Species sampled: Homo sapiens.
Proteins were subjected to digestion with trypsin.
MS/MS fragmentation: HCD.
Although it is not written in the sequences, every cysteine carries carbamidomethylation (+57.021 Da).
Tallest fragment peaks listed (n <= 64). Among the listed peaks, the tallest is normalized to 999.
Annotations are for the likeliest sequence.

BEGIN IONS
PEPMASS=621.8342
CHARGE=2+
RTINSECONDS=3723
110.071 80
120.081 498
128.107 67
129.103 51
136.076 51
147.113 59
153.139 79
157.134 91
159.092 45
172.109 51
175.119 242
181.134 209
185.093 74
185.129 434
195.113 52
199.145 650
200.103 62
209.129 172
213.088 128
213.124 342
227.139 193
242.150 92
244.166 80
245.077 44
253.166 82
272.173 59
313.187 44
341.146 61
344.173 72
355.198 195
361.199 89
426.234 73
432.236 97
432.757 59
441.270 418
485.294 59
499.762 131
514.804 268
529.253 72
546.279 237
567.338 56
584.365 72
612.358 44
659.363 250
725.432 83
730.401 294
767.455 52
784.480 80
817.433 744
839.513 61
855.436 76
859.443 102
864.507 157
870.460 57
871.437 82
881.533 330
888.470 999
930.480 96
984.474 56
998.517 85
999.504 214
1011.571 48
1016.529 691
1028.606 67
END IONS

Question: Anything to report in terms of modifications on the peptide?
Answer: Yep: acetylation on the N-terminus.

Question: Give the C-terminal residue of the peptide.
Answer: That is arginine (R).

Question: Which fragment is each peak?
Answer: 888.470: y(8); 817.433: y(7); 1016.529: y(9); 199.145: a(2); 185.129: int(AL); 730.401: y(6); 659.363: y(5); 175.119: y(1); 546.279: y(4); 999.504: y(9)-NH3; 355.198: b(3); 227.139: b(2); 209.129: b(2)-H2O; 499.762: y(9)-H2O++; 432.236: y(3); 242.150: int(LQ); 157.134: int(AL-CO); 361.199: y(2); 998.517: y(9)-H2O; 871.437: y(8)-NH3; 426.234: b(4); 344.173: y(2)-NH3; 529.253: y(4)-NH3; 200.103: int(QA); 870.460: y(8)-H2O; 172.109: int(QA-CO); 159.092: immonium W; 313.187: int(LQA)

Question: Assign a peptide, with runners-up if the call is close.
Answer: (+42.01)-ALQASALNAWR
Confidence in the match: very strong, 99%